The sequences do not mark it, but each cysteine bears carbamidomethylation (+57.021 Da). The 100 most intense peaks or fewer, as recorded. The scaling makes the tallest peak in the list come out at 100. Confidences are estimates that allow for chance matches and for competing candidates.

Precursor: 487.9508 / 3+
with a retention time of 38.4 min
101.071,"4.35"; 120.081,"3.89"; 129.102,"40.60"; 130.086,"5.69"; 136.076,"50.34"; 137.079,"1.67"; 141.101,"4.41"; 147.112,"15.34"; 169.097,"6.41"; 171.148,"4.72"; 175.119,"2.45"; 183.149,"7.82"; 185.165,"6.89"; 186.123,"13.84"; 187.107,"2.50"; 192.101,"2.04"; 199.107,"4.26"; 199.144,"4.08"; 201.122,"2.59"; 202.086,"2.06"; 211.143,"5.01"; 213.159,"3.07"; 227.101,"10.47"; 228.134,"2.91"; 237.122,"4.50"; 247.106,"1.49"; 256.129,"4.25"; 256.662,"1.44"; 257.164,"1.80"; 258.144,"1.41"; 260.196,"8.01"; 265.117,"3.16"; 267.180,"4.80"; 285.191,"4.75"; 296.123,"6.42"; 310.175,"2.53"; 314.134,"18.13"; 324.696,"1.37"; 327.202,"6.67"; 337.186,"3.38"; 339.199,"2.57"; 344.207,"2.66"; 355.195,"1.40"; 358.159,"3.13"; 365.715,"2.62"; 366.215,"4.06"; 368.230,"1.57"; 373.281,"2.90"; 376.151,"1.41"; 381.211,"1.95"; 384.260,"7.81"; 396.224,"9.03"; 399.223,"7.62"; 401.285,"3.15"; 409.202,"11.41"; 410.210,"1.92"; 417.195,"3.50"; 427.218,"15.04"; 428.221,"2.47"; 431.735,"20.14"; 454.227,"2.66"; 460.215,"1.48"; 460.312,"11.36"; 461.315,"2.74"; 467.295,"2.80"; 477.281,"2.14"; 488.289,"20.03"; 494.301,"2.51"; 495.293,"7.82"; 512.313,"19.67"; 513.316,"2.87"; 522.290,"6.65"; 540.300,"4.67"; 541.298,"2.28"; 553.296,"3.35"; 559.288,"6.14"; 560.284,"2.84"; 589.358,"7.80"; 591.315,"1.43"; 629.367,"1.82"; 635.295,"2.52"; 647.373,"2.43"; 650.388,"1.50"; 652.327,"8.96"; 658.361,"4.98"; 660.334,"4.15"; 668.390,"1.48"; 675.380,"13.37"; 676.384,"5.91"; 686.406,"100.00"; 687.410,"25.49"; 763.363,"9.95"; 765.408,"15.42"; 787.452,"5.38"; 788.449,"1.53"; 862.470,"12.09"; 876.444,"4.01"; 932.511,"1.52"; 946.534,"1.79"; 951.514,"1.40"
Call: GKVVQYTPESILK
ID confidence: 99%
Modified residues: none
Chemical formula: C67H112N16O20
Calculated mass: 1460.8239 Da
Error: +4.6 ppm
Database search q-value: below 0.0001
Protein match: Eukaryotic translation initiation factor 3 subunit C (NIP1, A0A8S8ZJD4)
Organism: Sordaria macrospora
Measured neutral mass: 1460.831 Da
Residues whose order the peaks leave open: G1-K2
Labelled peaks:
101.07: immonium Q
129.10: y1-18
130.09: y1-17
136.08: immonium Y
137.08: immonium Y iso1
147.11: y1
169.10: b2-17
171.15: int. VV-28
186.12: b2
199.11: int. TP
199.14: int. VV
201.12: int. SI
227.10: int. PE
228.13: int. VQ
237.12: int. YT-28
247.11: int. YT-18
256.66: b5^2
260.20: y2
265.12: int. YT
267.18: b3-18
285.19: b3
296.12: int. PES-18
314.13: int. PES
327.20: int. VVQ
373.28: y3
384.26: b4
427.22: int. PESI
428.22: int. PESI iso1
460.31: y4
461.32: y4 iso1
495.29: b5-17
512.31: b5
513.32: b5 iso1
540.30: int. PESIL
541.30: int. PESIL iso1
589.36: y5
658.36: b12^2
668.39: y6-18
675.38: b6
676.38: b6 iso1
686.41: y6
687.41: y6 iso1
787.45: y7
788.45: y7 iso1
932.51: y8-18

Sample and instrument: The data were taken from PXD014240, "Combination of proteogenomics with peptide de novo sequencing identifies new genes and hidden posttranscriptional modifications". The sample is from Sordaria macrospora. The sample: strain: R19027 (wild type); genotype: wild type; genome: PRJNA391581; material: mycelium; time: 7 days; medium: BMM liquid medium; method: trypsin digestion, pH 8. The proteins had been digested by trypsin.